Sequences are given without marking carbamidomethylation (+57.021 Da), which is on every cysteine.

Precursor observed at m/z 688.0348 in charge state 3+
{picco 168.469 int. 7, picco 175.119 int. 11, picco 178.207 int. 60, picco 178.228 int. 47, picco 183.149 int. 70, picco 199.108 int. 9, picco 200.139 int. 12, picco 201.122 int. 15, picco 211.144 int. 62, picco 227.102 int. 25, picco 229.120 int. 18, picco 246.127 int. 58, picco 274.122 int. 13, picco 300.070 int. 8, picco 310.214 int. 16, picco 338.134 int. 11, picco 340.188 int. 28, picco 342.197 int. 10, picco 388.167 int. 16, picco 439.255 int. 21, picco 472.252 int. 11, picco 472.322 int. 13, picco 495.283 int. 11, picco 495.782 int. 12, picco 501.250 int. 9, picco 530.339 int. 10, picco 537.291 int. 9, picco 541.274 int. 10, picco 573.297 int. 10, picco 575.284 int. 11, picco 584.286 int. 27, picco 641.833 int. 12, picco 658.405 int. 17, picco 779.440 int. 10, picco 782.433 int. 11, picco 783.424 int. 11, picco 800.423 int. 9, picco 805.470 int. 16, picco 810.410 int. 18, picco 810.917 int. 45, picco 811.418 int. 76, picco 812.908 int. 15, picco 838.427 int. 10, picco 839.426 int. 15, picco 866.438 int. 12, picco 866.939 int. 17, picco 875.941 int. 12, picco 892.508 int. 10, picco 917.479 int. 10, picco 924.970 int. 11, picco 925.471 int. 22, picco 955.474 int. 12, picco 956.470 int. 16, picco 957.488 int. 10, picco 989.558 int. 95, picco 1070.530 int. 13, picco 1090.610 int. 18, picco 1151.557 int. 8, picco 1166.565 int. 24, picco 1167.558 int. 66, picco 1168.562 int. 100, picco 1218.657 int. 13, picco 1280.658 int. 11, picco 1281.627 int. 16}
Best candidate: CINITK(+114.04)QTPSFWILAR
Estimated probability: 99%
Competing matches: none
Molecular formula: C93H148N26O25S; Monoisotopic mass: 2061.0830 Da; Explained intensity: 27%; Backbone bonds with an ion: 11 of 15; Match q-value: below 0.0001; Protein: NEDD8-activating enzyme E1 regulatory subunit (NAE1, Q13564); Location: 294-309; Neutral mass: 2061.083 Da; Stretches of unproven order: C1-I2, T5-K6, I13-A15
Peak identities: 175.119 [y1] | 472.322 [y4] | 658.405 [y5] | 805.470 [y6] | 892.508 [y7] | 989.558 [y8] | 495.283 [y8^2] | 1090.610 [y9] | 1218.657 [y10] | 274.122 [b2] | 388.167 [b3] | 501.250 [b4] | 537.291 [y9-NH3^2] | 584.286 [b5-H2O] | 955.474 [b7-NH3] | 246.127 [a2] | 472.252 [int. TK(+114.04)Q] | 573.297 [int. TK(+114.04)QT] | 495.782 [y8^2 M+1]

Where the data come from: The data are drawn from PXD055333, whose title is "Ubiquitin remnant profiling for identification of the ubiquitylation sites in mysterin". Taxonomy: Homo sapiens. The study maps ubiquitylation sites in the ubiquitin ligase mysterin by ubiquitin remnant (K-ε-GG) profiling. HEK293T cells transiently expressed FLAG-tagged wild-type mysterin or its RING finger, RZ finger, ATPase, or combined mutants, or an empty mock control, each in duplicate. Protein digestion was performed with trypsin. Data were collected with HCD fragmentation on Orbitrap Fusion Lumos.